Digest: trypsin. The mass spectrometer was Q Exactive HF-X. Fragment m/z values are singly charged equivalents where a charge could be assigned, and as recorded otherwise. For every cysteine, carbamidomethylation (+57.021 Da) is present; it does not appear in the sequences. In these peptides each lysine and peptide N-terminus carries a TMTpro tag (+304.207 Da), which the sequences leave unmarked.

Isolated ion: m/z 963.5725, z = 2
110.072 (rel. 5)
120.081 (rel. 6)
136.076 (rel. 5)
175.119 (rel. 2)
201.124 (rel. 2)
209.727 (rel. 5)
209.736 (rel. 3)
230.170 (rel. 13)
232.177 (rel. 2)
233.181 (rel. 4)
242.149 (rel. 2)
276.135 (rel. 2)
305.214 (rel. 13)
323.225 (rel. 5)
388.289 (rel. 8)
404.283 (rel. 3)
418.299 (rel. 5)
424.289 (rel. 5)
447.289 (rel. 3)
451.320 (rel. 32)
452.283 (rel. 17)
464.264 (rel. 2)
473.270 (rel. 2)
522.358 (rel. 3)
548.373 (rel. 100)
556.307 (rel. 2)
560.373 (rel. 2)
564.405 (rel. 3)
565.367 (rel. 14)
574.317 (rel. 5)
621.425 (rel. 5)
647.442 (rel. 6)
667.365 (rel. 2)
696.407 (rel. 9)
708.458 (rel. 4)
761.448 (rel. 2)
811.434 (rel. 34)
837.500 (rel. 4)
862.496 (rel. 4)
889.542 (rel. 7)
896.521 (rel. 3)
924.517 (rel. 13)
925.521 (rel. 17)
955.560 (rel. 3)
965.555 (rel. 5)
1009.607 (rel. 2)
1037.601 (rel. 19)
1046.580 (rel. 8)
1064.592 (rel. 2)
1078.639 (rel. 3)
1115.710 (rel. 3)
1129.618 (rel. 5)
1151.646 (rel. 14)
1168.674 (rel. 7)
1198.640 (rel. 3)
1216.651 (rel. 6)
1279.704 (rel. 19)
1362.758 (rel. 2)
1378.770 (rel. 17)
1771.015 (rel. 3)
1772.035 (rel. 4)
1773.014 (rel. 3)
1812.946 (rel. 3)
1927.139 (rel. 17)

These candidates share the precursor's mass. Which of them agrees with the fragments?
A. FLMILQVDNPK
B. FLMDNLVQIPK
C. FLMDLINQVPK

C, sequence FLMDLINQVPK. Matched ions (b and y): 6 for A, 8 for B and 14 for C.

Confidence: 0.99
Fragment assignments:
* 451.320 = y(1)
* 548.373 = y(2)
* 647.442 = y(3)
* 889.542 = y(5)
* 1115.710 = y(7)
* 452.283 = b(1)
* 565.367 = b(2)
* 696.407 = b(3)
* 811.434 = b(4)
* 924.517 = b(5)
* 1037.601 = b(6)
* 1151.646 = b(7)
* 1279.704 = b(8)
* 1378.770 = b(9)
* 424.289 = a(1)
* 896.521 = a(5)
* 1009.607 = a(6)
* 120.081 = immonium F
* 305.214 = intact tag